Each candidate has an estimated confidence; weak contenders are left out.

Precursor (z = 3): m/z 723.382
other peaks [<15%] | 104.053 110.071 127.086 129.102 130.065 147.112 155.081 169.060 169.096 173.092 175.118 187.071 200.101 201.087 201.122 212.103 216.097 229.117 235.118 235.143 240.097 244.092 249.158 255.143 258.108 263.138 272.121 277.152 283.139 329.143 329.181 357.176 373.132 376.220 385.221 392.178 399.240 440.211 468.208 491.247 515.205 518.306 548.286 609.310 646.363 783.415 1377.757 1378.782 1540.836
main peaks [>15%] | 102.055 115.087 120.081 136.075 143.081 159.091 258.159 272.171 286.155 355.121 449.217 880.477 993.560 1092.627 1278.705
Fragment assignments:
| m/z | ion |
|---|---|
| 175.118 | y1 +R |
| 272.171 | y2 +P |
| 518.306 | y4 +FV |
| 646.363 | y5 +Q |
| 783.415 | y6 +H |
| 880.477 | y7 +P |
| 993.560 | y8 +L |
| 1092.627 | y9 +V |
| 1278.705 | y10 +W |
| 1377.757 | y11 +V |
| 1540.836 | y12 +Y |
| 143.081 | b2 +AA |
| 272.121 | b3 +E |
| 329.143 | b4 +G |
| 515.205 | b6 +AD |
| 255.143 | y2-NH3 |
| 115.087 | a2 |
| 169.060 | internal EG-H2O |
| 173.092 | internal AE-CO |
| 187.071 | internal EG |
| 201.087 | internal AE |
| 201.122 | internal DI-CO |
| 229.117 | internal DI |
| 235.118 | internal PH |
| 235.143 | internal YV-CO |
| 240.097 | internal AEG-H2O |
| 244.092 | internal GAD |
| 249.158 | internal IY-CO |
| 258.108 | internal AEG |
| 258.159 | internal VW-CO |
| 263.138 | internal YV |
| 277.152 | internal IY |
| 286.155 | internal VW |
| 357.176 | internal GADI |
| 373.132 | internal EGAD |
| 376.220 | internal IYV |
| 385.221 | internal VWV |
| 392.178 | internal DIY |
| 399.240 | internal WVL |
| 449.217 | internal YVW |
| 491.247 | internal DIYV |
| 548.286 | internal YVWV |
| 609.310 | internal PHQFV |
| 102.055 | imm(E) |
| 110.071 | imm(H) |
| 120.081 | imm(F) |
| 136.075 | imm(Y) |
| 159.091 | imm(W) |
What it could be:
* AAEGADIYVWVLPHQFVPR, high, 99%
Theoretical neutral mass: 2167.1215 Da; Explained intensity: 87%; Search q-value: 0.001; Protein: Glycerol-3-phosphate dehydrogenase [NAD(+)] (PCOR1329_LOCUS38763, A0ABN9TFX4); Observed mass: 2167.124 Da

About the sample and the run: The sample derives from Prorocentrum donghaiense. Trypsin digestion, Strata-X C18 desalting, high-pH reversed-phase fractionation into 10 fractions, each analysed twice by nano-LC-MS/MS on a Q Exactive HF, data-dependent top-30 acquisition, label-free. Conditions of this sample: material: cells (field phytoplankton); setting: coastal sea, dinoflagellate bloom area; extract: tryptic peptides, high-pH reversed-phase fraction. Enzyme used for proteolysis: trypsin. Instrument: Q Exactive HF; fragmentation: HCD.